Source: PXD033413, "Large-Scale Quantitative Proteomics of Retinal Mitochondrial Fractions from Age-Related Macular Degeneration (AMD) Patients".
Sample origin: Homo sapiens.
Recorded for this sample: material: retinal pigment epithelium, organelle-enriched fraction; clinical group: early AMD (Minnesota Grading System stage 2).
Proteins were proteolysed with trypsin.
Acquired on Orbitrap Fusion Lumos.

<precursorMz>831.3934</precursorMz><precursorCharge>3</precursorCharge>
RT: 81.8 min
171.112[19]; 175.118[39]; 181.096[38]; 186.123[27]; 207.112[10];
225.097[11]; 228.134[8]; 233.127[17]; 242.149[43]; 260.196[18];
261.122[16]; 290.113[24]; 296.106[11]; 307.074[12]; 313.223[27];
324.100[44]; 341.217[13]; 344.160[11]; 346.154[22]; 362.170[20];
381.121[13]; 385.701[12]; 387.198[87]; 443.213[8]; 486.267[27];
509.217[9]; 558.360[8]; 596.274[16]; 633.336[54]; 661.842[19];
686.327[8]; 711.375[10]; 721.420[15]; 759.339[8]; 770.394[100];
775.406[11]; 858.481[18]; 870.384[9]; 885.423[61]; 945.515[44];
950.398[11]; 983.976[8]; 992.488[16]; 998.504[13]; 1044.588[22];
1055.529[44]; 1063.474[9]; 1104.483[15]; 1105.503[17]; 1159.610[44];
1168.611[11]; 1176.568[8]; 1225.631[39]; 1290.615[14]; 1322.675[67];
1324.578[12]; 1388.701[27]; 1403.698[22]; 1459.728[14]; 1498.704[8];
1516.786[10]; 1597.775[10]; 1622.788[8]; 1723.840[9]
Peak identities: 175.12 y1 +R | 387.20 y3 +PD | 486.27 y4 +V | 633.34 y5 +F | 770.39 y6 +H | 385.70 y6 2+ | 885.42 y7 +N[+0.9840] | 443.21 y7 2+ | 998.50 y8 +L | 1055.53 y9 +G | 1168.61 y10 +L | 1225.63 y11 +G | 1388.70 y12 +Y | 1459.73 y13 +A | 1622.79 y14 +Y | 1723.84 y15 +T | 992.49 y17 2+ +PY | 324.10 b2 +YC[+57.0215] | 381.12 b3 +G | 509.22 b4 +K | 870.38 b7 +PYT | 1104.48 b9 +YA | 1324.58 b11 +YG | 983.98 y17-NH3 2+ | 296.11 a2 | 171.11 GL internal | 186.12 GK internal | 228.13 GLG internal | 233.13 PY-CO internal | 261.12 PY internal | 341.22 GLGL internal | 344.16 PYT-H2O internal | 346.15 C[+57.0215]GK internal | 362.17 PYT internal | 596.27 PYTYA internal | 759.34 PYTYAY internal
Sequences that fit:
  YC[+57.0215]GKPYTYAYGLGLN[+0.9840]HFVPDR | 99%
Bonds covered: 17 of 20
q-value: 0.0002
Source protein: Retinoid isomerohydrolase (RPE65, Q16518)
Position in protein: 426-446
Species: Homo sapiens
Precursor neutral mass: 2491.158 Da
Stretches of unproven order: Y1-C2, P5-Y6, P19-D20